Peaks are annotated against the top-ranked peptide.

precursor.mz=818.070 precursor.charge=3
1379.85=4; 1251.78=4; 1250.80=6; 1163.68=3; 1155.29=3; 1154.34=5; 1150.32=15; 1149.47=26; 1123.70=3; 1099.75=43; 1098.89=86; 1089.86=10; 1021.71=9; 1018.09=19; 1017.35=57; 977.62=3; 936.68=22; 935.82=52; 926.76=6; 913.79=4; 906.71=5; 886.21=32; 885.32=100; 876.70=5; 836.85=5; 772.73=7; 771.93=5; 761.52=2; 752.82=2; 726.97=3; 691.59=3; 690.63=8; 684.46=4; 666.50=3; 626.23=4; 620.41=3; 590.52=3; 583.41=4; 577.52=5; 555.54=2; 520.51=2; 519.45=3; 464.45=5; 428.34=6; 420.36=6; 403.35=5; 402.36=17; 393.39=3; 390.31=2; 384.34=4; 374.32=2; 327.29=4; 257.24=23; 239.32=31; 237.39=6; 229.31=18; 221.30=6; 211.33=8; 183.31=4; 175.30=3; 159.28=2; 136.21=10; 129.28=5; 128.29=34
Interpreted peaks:
175.30,y1
393.39,y3
464.45,y4
577.52,y5
906.71,y8
1021.71,y9
1250.80,y11
1379.85,y12
771.93,y13^2
885.32,y15^2
935.82,y16^2
1017.35,y17^2
1098.89,y18^2
1149.47,y19^2
257.24,b2
420.36,b3
583.41,b4
684.46,b5
1089.86,y18-18^2
239.32,b2-18
402.36,b3-18
666.50,b5-18
128.29,a1
229.31,a2
136.21,Imm-Y
1251.78,y11 isotope
Top candidate: (ac)-LTYYTPEYETKDTDILAAFR - highly likely
Modifications: acetylation on the N-terminus
Molecular formula: C113H166N24O37
Monoisotopic mass: 2451.1846 Da
Share of listed intensity explained: 67%
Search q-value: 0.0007

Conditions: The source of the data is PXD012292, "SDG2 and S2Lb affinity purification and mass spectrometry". Origin (species): Arabidopsis thaliana. The sample: material: seedlings; time: 10 days old. Enzymatic digestion was performed using trypsin. MS used: Orbitrap Fusion. Fragment masses are of low resolution, good to about 0.5 m/z.